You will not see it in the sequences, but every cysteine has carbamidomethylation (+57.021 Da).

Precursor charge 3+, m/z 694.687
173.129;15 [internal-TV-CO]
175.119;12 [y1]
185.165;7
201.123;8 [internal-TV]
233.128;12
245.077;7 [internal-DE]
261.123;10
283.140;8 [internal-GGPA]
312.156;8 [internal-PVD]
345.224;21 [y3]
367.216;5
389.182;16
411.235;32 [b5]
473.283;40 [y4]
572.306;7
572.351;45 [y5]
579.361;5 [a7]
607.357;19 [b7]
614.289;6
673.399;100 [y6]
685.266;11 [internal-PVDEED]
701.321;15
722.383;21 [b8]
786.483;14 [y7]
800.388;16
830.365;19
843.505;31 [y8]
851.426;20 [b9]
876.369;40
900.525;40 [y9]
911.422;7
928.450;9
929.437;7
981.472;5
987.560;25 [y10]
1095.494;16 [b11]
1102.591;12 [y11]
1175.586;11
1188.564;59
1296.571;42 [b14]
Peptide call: KGGPAPVDEEDSGGLTVQGLR (confidence 99%)
Molecular formula: C87H144N26O33
Calculated monoisotopic mass: 2081.0389 Da
Matched intensity: 69%
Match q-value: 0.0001
Organism: Mus musculus

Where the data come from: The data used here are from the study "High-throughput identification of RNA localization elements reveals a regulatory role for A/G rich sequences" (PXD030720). In terms of species, the sample is from Mus musculus. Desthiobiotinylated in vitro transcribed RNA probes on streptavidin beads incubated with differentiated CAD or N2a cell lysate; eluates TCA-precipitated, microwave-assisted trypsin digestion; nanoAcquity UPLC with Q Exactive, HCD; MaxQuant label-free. The sample: material: RNA pull-down eluate from differentiated neuronal cell lysate; extract: desthiobiotinylated RNA affinity purification. Cleavage enzyme: trypsin. Acquisition instrument: Q Exactive HF. Charge deconvolution was applied to those fragments whose charge was readable.